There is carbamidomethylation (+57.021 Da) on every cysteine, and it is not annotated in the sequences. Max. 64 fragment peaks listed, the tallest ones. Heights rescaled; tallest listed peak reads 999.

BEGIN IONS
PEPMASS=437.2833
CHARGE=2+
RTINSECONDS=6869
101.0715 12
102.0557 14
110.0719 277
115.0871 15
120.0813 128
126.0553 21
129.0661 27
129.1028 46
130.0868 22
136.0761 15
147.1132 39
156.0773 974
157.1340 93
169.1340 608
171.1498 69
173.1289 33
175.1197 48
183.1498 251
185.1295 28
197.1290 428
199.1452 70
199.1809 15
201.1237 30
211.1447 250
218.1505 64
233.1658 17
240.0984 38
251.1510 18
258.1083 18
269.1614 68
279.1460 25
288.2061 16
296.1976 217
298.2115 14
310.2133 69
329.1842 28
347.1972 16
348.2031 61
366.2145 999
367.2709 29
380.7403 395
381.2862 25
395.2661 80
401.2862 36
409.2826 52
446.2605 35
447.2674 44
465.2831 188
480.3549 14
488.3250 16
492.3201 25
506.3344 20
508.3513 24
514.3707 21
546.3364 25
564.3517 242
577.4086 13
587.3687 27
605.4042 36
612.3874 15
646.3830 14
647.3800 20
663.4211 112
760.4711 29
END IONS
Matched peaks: y1 +H at 156.08, y2 +L at 269.16, y3 +P at 366.21, y4 +V at 465.28, y5 +V at 564.35, y6 +V at 663.42, y7 +P at 760.47, y7++ at 380.74, b2 +LP at 211.14, b3 +V at 310.21, b4 +V at 409.28, b5 +V at 508.35, b6 +P at 605.40, y2-H2O at 251.15, y3-H2O at 348.20, a2 at 183.15, a4 at 381.29, a5 at 480.35, a6 at 577.41, int. PV-CO at 169.13, int. VV-CO at 171.15, int. PV at 197.13, int. VV at 199.15, int. PVV at 296.20, int. VVV at 298.21, int. PVVV at 395.27, int. PVVVP at 492.32, Imm-H at 110.07
Top hit: LPVVVPLH
Posterior probability: 99%
PTMs: none | Monoisotopic mass: 872.5484 Da | Error: +4.2 ppm | Matched intensity: 83% | Cleavages seen: 7 of 7 | Taxon: Homo sapiens | Neutral mass: 872.552 Da | Stretches of unproven order: none

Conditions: The sample originates from Homo sapiens. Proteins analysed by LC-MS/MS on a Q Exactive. Recorded for this sample: method: Q Exactive, LC-MS/MS. Note that fragmentation was by HCD.